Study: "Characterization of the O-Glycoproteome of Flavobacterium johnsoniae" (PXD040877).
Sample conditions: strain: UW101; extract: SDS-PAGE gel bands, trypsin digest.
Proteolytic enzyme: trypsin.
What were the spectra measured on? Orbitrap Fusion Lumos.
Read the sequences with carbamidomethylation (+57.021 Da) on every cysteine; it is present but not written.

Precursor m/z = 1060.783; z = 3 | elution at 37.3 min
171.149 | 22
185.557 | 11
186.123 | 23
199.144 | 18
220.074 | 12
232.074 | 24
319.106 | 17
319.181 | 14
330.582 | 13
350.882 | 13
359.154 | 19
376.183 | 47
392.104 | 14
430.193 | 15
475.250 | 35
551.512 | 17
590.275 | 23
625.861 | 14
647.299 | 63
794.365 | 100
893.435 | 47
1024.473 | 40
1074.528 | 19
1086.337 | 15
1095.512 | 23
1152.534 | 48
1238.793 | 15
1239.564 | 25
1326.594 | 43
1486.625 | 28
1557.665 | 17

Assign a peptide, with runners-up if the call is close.
VVGKDEFNNACACSAACSSGAMVFGDVNDK
P(correct): 99%

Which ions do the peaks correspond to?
{"794.37": "y7", "647.30": "y6", "1152.53": "y11", "376.18": "y3", "893.44": "y8", "1326.59": "y13", "1024.47": "y9", "475.25": "y4", "1486.63": "y14", "1239.56": "y12", "232.07": "internal AC", "186.12": "internal GK", "590.28": "y5", "1095.51": "y10", "171.15": "a2", "359.15": "y3-17", "1074.53": "b10", "199.14": "b2", "1557.67": "y15", "319.11": "internal ACS", "430.19": "internal GKDE", "392.10": "internal CAC"}

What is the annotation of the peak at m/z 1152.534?
Peak at m/z 1152.534, assigned y11: the last 11 residues (GAMVFGDVNDK), charge 1+.

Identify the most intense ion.
Peak m/z 794.365 -> y7: the last 7 residues (FGDVNDK), charge 1+.

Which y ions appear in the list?
y3, y4, y5, y6, y7, y8, y9, y10, y11, y12, y13, y14 and y15.

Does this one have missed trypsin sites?
Yes, 1; the enzyme did not cut after K4.